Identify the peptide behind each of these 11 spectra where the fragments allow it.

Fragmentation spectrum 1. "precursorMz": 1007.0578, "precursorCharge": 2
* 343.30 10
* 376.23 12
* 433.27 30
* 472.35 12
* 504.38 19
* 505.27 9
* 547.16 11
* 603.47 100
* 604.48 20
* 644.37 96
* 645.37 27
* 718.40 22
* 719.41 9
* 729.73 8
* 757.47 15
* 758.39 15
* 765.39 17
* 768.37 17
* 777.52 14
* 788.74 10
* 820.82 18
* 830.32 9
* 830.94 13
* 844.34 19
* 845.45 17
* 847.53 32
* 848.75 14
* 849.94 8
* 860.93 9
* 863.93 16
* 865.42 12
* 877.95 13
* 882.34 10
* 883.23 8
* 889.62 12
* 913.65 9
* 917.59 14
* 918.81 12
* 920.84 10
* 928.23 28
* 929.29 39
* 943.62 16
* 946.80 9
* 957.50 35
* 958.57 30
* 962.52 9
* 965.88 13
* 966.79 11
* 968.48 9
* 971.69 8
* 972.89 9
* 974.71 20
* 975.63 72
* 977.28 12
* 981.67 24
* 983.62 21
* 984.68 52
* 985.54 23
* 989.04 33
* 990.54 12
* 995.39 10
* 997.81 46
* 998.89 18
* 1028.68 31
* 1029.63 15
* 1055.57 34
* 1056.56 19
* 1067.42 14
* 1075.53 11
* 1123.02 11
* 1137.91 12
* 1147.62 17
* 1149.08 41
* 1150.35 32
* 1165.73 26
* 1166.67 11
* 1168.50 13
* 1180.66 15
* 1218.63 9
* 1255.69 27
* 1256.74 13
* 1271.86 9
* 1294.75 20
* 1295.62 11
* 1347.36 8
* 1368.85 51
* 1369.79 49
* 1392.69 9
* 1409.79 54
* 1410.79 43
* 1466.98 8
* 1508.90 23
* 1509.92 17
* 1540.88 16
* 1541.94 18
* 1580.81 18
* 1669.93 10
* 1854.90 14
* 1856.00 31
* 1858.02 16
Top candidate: (tmt)-LEGDLSLAHEDVAGK(tmt) isolated at M+1
Confidence: 99%
Ions assigned: 376.23 = y1, 433.27 = y2, 504.38 = y3, 603.47 = y4, 718.40 = y5, 847.53 = y6, 984.68 = y7, 1055.57 = y8, 1255.69 = y10, 1368.85 = y11, 1540.88 = y13, 1669.93 = y14, 343.30 = b1, 472.35 = b2, 644.37 = b4, 757.47 = b5, 957.50 = b7, 1028.68 = b8, 1165.73 = b9, 1294.75 = b10, 1409.79 = b11, 1508.90 = b12, 1147.62 = b9-H2O, 997.81 = precursor-H2O++, 604.48 = y4 isotope, 645.37 = b4 isotope, 719.41 = y5 isotope, 985.54 = y7 isotope, 1029.63 = b8 isotope, 1056.56 = y8 isotope, 1166.67 = b9 isotope, 1256.74 = y10 isotope, 1295.62 = b10 isotope, 1369.79 = y11 isotope, 1410.79 = b11 isotope, 1509.92 = b12 isotope, 1541.94 = y13 isotope

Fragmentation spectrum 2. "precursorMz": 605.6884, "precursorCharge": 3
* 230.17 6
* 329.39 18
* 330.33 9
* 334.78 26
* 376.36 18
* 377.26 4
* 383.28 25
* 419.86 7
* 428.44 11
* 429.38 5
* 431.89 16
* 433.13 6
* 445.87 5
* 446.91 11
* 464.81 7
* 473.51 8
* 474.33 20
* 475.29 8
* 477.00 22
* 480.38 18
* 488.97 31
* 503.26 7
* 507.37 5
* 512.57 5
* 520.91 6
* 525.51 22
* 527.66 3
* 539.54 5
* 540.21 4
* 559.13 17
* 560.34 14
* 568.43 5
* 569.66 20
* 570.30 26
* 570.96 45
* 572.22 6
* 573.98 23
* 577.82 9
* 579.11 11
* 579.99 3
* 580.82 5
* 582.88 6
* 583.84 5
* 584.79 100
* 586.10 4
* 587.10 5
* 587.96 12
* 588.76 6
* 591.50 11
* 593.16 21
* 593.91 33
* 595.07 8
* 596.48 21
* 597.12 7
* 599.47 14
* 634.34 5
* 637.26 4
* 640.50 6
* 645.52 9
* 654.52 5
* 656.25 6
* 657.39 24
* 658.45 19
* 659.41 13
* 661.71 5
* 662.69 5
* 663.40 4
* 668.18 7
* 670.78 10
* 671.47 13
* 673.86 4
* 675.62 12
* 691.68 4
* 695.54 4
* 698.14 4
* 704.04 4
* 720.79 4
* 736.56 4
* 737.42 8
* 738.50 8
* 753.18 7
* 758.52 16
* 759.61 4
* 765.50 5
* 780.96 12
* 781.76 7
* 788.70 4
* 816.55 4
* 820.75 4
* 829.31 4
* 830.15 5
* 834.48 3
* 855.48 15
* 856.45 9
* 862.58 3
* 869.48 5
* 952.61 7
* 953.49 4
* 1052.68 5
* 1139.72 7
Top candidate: (tmt)-LMPPPPPPPGPMK(tmt) isolated at M+1
Confidence: 99%
Ions assigned: 376.36 = y1, 507.37 = y2, 758.52 = y5, 855.48 = y6, 428.44 = y6++, 952.61 = y7, 477.00 = y7++, 525.51 = y8++, 573.98 = y9++, 670.78 = y11++, 736.56 = y12++, 474.33 = b2, 765.50 = b5, 862.58 = b6, 431.89 = b6++, 480.38 = b7++, 577.82 = b9++, 645.52 = b11-H2O++, 599.47 = precursor-H2O+++, 377.26 = y1 isotope, 475.29 = b2 isotope, 759.61 = y5 isotope, 856.45 = y6 isotope, 953.49 = y7 isotope

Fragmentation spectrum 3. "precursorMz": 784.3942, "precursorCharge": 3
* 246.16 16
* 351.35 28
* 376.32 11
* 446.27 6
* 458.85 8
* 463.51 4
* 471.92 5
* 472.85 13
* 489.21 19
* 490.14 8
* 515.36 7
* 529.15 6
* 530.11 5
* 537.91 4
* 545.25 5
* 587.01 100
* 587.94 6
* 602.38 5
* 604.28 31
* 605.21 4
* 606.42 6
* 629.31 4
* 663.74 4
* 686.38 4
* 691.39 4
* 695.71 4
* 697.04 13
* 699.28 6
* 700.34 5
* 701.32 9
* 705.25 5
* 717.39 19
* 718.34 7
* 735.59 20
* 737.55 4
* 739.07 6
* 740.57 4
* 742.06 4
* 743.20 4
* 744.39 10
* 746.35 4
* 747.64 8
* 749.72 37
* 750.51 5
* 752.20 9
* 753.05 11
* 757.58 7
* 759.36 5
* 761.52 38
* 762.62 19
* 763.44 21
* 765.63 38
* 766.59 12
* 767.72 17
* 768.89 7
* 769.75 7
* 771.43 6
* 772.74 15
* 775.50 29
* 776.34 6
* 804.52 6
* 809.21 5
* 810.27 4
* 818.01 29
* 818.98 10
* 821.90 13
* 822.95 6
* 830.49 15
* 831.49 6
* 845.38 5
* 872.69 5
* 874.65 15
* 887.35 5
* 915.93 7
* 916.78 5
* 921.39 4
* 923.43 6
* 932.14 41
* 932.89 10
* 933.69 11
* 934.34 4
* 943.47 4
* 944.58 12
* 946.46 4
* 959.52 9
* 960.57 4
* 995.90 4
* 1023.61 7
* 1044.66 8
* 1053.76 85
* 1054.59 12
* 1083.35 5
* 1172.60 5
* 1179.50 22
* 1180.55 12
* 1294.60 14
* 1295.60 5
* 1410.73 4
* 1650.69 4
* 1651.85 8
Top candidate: unidentified

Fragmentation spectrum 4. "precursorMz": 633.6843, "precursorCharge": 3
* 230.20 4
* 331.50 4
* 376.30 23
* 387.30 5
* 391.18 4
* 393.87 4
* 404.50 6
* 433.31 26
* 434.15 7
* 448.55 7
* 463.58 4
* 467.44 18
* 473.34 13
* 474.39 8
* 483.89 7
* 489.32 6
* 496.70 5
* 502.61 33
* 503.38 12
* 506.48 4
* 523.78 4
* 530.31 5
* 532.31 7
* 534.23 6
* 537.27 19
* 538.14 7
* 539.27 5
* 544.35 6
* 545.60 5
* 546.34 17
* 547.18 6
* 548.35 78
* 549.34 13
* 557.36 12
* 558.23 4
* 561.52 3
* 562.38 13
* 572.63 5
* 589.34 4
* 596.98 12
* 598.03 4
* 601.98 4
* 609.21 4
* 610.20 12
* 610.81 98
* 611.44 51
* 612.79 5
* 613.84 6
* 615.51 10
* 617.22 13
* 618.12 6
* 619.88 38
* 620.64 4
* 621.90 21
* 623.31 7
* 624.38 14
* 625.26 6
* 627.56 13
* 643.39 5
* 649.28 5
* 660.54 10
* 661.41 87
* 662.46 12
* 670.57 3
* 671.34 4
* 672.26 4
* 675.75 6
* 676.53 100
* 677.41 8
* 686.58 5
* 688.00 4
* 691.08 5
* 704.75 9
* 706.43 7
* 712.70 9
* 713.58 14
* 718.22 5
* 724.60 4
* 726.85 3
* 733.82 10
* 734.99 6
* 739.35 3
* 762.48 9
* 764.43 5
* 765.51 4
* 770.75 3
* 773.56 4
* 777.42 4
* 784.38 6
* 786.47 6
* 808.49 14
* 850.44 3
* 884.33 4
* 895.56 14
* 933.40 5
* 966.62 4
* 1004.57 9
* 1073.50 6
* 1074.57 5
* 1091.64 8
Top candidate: (tmt)-SLNNQFASFID(cam)K(tmt)
Confidence: 75%
Ions assigned: 376.30 = y1, 548.35 = y2, 661.41 = y3, 808.49 = y4, 895.56 = y5, 966.62 = y6, 483.89 = y6++, 557.36 = y7++, 544.35 = b3, 786.47 = b5, 467.44 = b6++, 1004.57 = b7, 502.61 = b7++, 1091.64 = b8, 546.34 = b8++, 619.88 = b9++, 676.53 = b10++, 762.48 = b11++, 530.31 = y2-H2O, 643.39 = y3-H2O, 537.27 = b8-H2O++, 610.81 = b9-H2O++, 549.34 = y2 isotope, 662.46 = y3 isotope

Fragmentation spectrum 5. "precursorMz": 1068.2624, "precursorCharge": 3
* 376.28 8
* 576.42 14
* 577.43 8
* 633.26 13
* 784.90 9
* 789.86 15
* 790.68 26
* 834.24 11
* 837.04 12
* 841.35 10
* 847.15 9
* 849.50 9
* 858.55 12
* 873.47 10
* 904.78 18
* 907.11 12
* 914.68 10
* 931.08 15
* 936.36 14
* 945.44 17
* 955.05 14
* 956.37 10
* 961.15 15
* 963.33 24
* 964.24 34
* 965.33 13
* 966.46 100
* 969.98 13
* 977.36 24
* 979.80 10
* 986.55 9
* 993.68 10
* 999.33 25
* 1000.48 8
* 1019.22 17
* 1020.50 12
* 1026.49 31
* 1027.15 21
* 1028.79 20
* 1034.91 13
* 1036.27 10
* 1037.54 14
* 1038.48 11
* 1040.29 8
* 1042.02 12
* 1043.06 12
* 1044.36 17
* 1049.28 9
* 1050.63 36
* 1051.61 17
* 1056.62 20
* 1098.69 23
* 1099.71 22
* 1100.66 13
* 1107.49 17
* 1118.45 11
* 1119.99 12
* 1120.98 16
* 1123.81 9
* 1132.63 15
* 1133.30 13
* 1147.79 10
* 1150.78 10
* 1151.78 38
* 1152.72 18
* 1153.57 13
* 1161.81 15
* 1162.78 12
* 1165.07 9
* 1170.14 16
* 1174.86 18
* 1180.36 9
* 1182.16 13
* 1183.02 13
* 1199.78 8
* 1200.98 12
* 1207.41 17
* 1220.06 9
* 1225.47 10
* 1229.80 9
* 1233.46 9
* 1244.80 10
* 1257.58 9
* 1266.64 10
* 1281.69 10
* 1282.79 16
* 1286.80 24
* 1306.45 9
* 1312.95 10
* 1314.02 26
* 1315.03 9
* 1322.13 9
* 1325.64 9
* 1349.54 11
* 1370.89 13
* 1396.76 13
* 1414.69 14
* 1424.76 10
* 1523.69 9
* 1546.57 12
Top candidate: (tmt)-IFLVSPITIVHEIDEDSPLYDLSK(tmt) isolated at M+1
Confidence: 60%
Ions assigned: 376.28 = y1, 576.42 = y3, 1151.78 = y8, 1266.64 = y9, 945.44 = y14++, 1207.41 = y19++, 1312.95 = b10, 1026.49 = b16++, 1118.45 = b18++, 1174.86 = b19++, 1314.02 = b21++, 1152.72 = y8 isotope

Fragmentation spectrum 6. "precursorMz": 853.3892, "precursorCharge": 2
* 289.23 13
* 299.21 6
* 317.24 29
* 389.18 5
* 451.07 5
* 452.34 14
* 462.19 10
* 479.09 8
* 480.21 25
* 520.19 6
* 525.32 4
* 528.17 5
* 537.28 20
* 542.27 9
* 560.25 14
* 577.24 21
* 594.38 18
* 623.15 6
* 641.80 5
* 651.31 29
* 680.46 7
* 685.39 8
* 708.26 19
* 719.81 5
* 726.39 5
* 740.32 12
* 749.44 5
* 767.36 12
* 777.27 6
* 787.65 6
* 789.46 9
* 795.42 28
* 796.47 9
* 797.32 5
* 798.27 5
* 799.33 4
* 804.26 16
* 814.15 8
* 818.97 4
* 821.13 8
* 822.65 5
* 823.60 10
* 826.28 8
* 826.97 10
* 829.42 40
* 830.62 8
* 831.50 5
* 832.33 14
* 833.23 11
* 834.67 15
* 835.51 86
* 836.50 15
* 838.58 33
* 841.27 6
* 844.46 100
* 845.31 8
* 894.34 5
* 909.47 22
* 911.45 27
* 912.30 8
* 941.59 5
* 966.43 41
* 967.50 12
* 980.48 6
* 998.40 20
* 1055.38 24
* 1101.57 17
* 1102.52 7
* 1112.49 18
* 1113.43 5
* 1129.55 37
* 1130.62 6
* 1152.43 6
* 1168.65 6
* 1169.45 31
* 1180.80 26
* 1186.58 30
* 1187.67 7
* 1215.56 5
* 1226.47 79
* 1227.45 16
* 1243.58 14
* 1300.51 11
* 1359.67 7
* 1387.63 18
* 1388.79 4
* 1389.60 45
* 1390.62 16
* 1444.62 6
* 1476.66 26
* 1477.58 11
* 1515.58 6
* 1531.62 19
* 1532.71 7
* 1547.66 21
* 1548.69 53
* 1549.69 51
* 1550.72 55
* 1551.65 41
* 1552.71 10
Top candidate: (tmt)-SYGGGGSGGGYGGGSGSR
Confidence: 99%
Precursor error: -1.0 ppm
Ions assigned: 520.19 = y6, 577.24 = y7, 740.32 = y8, 911.45 = y11, 998.40 = y12, 1055.38 = y13, 528.17 = y13++, 1112.49 = y14, 1169.45 = y15, 1226.47 = y16, 1389.60 = y17, 317.24 = b1, 480.21 = b2, 537.28 = b3, 594.38 = b4, 651.31 = b5, 708.26 = b6, 795.42 = b7, 909.47 = b9, 966.43 = b10, 1129.55 = b11, 1186.58 = b12, 1243.58 = b13, 1300.51 = b14, 1387.63 = b15, 1444.62 = b16, 1531.62 = b17, 389.18 = y4-NH3, 560.25 = y7-NH3, 894.34 = y11-NH3, 980.48 = y12-H2O, 1152.43 = y15-NH3, 462.19 = b2-H2O, 777.27 = b7-H2O, 1168.65 = b12-H2O, 289.23 = a1, 452.34 = a2, 680.46 = a6, 767.36 = a7, 1215.56 = a13, 1359.67 = a15, 844.46 = precursor-H2O++, 796.47 = b7 isotope, 912.30 = y11 isotope, 967.50 = b10 isotope, 1113.43 = y14 isotope, 1130.62 = b11 isotope, 1187.67 = b12 isotope, 1227.45 = y16 isotope, 1388.79 = b15 isotope, 1390.62 = y17 isotope, 1532.71 = b17 isotope

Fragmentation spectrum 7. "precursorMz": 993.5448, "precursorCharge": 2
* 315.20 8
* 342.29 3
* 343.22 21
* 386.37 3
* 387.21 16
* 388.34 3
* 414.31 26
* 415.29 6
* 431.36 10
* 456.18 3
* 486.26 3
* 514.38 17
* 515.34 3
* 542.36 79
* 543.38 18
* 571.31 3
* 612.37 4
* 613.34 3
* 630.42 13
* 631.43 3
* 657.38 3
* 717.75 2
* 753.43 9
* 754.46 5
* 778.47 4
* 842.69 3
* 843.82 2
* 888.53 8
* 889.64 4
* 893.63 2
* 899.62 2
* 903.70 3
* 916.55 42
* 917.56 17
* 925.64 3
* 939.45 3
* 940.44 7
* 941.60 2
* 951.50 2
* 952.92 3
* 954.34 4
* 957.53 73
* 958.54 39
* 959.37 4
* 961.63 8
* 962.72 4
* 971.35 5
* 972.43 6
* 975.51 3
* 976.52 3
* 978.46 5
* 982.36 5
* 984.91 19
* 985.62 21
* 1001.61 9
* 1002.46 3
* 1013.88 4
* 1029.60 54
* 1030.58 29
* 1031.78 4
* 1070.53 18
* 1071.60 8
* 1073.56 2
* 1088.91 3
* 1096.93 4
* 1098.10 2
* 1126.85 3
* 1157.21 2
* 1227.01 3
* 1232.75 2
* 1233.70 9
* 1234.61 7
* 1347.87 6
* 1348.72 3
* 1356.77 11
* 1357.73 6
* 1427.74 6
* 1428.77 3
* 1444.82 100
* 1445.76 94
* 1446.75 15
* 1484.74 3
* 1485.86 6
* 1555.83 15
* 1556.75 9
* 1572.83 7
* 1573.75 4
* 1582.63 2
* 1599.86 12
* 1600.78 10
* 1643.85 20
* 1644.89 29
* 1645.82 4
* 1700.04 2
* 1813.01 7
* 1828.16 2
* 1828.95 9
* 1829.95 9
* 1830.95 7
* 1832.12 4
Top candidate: (tmt)-IAQPNYIPTQ(deam)QDVLR
Confidence: 98%
Precursor error: -1.7 ppm
Ions assigned: 387.21 = y3, 630.42 = y5, 957.53 = y8, 1070.53 = y9, 1233.70 = y10, 1444.82 = y12, 1572.83 = y13, 1643.85 = y14, 343.22 = b1, 414.31 = b2, 542.36 = b3, 753.43 = b5, 916.55 = b6, 1029.60 = b7, 1356.77 = b10, 1484.74 = b11, 1599.86 = b12, 612.37 = y5-H2O, 939.45 = y8-H2O, 940.44 = y8-NH3, 1427.74 = y12-NH3, 1555.83 = y13-NH3, 899.62 = b6-NH3, 315.20 = a1, 386.37 = a2, 514.38 = a3, 888.53 = a6, 1001.61 = a7, 388.34 = y3 isotope, 415.29 = b2 isotope, 543.38 = b3 isotope, 631.43 = y5 isotope, 754.46 = b5 isotope, 917.56 = b6 isotope, 941.60 = y8-NH3 isotope, 958.54 = y8 isotope, 1030.58 = b7 isotope, 1071.60 = y9 isotope, 1234.61 = y10 isotope, 1357.73 = b10 isotope, 1428.77 = y12-NH3 isotope, 1445.76 = y12 isotope, 1556.75 = y13-NH3 isotope, 1573.75 = y13 isotope, 1600.78 = b12 isotope

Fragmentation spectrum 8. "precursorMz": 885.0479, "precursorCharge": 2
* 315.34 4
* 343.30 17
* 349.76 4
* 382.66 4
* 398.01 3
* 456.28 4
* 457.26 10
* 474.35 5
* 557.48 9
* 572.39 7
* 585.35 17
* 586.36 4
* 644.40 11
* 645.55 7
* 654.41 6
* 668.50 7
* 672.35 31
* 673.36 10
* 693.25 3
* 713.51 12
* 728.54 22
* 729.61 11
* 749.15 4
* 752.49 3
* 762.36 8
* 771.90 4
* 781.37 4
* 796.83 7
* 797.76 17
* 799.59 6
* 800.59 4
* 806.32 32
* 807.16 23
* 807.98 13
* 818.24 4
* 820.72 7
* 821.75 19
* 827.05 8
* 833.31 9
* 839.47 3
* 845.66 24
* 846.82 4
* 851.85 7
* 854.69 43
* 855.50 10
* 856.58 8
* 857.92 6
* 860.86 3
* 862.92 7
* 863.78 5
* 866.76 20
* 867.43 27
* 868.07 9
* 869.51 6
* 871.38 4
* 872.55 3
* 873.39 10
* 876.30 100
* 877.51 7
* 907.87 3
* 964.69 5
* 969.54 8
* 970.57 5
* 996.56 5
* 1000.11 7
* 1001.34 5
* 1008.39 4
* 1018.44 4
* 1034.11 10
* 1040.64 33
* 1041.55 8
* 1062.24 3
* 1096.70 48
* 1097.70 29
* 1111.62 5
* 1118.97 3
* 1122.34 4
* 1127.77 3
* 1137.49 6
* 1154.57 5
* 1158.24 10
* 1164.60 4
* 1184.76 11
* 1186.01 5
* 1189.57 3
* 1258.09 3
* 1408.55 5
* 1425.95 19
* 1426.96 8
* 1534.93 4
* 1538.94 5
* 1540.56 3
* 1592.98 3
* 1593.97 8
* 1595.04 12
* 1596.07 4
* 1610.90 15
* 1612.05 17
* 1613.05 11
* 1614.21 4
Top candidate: (tmt)-LNQSPSLAPVK(tmt)R isolated at M+1
Confidence: 99%
Ions assigned: 728.54 = y4, 799.59 = y5, 1096.70 = y8, 1425.95 = y11, 713.51 = y11++, 343.30 = b1, 457.26 = b2, 585.35 = b3, 672.35 = b4, 969.54 = b7, 1040.64 = b8, 1593.97 = b11, 797.76 = b11++, 654.41 = b4-H2O, 752.49 = b5-NH3, 839.47 = b6-NH3, 315.34 = a1, 557.48 = a3, 644.40 = a4, 586.36 = b3 isotope, 673.36 = b4 isotope, 729.61 = y4 isotope, 800.59 = y5 isotope, 970.57 = b7 isotope, 1041.55 = b8 isotope, 1097.70 = y8 isotope, 1426.96 = y11 isotope

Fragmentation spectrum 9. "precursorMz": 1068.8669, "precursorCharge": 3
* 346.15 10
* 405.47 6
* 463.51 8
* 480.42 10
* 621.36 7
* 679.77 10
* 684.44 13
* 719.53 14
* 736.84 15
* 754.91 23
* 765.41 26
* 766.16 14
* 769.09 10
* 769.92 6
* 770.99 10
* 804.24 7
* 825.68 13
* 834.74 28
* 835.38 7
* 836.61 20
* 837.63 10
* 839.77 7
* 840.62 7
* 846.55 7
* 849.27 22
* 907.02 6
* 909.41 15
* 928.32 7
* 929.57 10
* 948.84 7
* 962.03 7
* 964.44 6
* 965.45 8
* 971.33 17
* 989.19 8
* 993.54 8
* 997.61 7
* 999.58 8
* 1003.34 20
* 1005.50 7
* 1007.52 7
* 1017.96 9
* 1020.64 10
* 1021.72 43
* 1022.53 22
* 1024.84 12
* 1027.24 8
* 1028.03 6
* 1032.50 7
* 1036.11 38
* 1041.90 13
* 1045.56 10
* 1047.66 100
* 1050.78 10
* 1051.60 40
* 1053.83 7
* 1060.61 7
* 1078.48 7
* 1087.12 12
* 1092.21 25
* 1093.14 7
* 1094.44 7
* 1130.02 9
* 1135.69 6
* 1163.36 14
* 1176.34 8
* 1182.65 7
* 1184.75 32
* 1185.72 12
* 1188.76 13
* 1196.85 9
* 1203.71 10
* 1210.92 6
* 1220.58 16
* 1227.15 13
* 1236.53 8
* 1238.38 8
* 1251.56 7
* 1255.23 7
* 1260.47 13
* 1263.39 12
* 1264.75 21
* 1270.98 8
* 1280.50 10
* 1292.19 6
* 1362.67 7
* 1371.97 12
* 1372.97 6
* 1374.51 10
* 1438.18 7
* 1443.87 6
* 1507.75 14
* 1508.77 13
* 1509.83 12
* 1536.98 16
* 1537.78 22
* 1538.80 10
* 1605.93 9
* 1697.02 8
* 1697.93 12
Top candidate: (tmt)-K(tmt)QEDGEEYVC(cam)PM(ox)ELGQASGSASK(tmt) isolated at M+1
Confidence: 80%
Also possible: (tmt)-K(tmt)QEDGEEYVC(cam)PM(ox)ELGQ(deam)ASGSASK(tmt) [15%]
A deamidated peptide is hard to tell from a heavier isotope of the unmodified one.
Ions assigned (top candidate): 463.51 = y2, 621.36 = y4, 765.41 = y6, 836.61 = y7, 1021.72 = y9, 1507.75 = y13, 834.74 = y14++, 965.45 = y16++, 480.42 = b4++, 719.53 = b8++, 1536.98 = b9, 769.09 = b9++, 1697.02 = b10, 849.27 = b10++, 971.33 = b12++, 1092.21 = b14++, 1184.75 = b16++, 1220.58 = b17++, 1292.19 = b19++, 825.68 = y14-H2O++, 999.58 = b5-NH3, 962.03 = b12-H2O++, 837.63 = y7 isotope, 1022.53 = y9 isotope, 1508.77 = y13 isotope

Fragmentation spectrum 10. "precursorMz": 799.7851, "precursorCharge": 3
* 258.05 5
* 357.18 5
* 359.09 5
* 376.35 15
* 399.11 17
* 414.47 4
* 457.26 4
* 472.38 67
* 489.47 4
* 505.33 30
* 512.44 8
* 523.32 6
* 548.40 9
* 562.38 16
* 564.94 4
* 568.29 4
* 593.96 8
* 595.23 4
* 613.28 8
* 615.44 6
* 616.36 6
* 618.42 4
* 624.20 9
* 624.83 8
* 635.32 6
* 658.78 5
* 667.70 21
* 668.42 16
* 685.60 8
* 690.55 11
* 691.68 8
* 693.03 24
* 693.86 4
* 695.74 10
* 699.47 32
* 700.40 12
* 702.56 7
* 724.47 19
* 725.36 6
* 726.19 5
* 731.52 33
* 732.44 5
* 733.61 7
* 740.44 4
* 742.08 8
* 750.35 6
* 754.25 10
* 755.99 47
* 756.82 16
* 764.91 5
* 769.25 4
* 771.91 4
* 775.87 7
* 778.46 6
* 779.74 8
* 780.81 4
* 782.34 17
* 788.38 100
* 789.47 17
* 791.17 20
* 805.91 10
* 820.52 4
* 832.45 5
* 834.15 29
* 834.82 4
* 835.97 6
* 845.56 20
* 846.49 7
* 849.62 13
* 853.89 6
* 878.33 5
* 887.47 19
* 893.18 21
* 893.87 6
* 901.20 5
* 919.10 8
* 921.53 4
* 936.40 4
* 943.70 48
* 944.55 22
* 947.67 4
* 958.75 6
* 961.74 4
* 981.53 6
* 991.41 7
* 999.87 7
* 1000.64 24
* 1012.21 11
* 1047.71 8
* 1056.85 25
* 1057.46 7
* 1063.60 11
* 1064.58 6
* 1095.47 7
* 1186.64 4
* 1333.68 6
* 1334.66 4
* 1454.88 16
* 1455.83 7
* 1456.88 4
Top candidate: (tmt)-RELAEN(deam)GGVLQLVGPEEK(tmt)
Confidence: 95%
Precursor error: +0.7 ppm
Ions assigned: 376.35 = y1, 505.33 = y2, 731.52 = y4, 788.38 = y5, 887.47 = y6, 1454.88 = y12, 943.70 = b6, 472.38 = b6++, 1057.46 = b8, 755.99 = b12++, 805.91 = b13++, 834.15 = b14++, 616.36 = y3-H2O, 690.55 = b11-H2O++ or y11-H2O++, 1000.64 = y7 or b7, 732.44 = y4 isotope, 789.47 = y5 isotope, 944.55 = b6 isotope, 1455.83 = y12 isotope

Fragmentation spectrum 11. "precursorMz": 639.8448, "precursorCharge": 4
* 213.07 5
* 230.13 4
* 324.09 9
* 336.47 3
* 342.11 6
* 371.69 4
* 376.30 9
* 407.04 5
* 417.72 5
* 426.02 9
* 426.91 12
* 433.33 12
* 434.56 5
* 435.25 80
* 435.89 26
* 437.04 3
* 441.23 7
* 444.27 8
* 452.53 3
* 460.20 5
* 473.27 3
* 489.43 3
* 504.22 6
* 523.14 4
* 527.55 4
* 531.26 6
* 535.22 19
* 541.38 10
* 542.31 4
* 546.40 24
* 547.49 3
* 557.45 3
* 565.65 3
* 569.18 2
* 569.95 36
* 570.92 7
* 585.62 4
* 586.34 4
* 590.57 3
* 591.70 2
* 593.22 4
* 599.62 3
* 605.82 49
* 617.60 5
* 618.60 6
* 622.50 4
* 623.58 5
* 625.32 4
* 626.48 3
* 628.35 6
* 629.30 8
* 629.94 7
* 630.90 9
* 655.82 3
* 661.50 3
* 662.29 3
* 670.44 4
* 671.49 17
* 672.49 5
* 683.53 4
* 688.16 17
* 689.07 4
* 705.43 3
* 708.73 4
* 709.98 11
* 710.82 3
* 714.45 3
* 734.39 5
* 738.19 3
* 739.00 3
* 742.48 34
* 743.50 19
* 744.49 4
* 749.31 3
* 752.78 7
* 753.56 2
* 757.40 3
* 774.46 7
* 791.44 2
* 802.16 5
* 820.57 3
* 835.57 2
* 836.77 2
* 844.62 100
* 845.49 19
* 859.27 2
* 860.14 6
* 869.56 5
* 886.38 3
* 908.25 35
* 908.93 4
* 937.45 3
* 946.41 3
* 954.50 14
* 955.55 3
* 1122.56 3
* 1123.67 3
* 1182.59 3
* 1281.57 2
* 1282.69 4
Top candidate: (tmt)-VDINAPDVEVHGPDWH(cam)LK(tmt)
Confidence: 65%
Ions assigned: 376.30 = y1, 489.43 = y2, 683.53 = y3, 869.56 = y4, 435.25 = y4++, 541.38 = y6++, 569.95 = y7++, 688.16 = y9++, 535.22 = y11+++, 908.25 = y13++, 605.82 = y13+++, 444.27 = b2, 557.45 = b3, 671.49 = b4, 742.48 = b5, 954.50 = b7, 1182.59 = b9, 709.98 = b11++, 844.62 = b14++, 672.49 = b4 isotope, 743.50 = b5 isotope, 955.55 = b7 isotope

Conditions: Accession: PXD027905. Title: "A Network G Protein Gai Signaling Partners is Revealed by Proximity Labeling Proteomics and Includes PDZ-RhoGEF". Sample organism: Homo sapiens. Proteins were proteolysed with trypsin. Instrument: Orbitrap Fusion, CID. Fragment m/z values are accurate only to about 0.5.